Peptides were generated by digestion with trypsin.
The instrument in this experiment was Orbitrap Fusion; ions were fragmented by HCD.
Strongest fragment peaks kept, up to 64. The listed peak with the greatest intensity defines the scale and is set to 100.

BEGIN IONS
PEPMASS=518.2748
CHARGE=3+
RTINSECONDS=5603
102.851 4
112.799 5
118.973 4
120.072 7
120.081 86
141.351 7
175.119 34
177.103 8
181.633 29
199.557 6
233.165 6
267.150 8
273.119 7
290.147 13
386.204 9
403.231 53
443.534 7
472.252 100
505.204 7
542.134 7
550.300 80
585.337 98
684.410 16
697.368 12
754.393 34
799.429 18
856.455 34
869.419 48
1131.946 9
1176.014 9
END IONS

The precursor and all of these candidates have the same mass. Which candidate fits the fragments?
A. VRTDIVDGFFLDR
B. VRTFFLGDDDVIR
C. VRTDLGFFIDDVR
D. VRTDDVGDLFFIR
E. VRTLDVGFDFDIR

The answer is A. Matched fragment ions of the b and y series: 12 for A, 1 for B, 3 for C, 2 for D and 6 for E.

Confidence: very strong
Fragment annotation: 120.08 b2-NH3++, 175.12 y1, 273.12 y2-NH3, 290.15 y2, 386.20 y3-NH3, 403.23 y3, 472.25 b4, 550.30 y4, 585.34 b5, 684.41 b6, 697.37 y5, 754.39 y6, 799.43 b7, 856.46 b8, 869.42 y7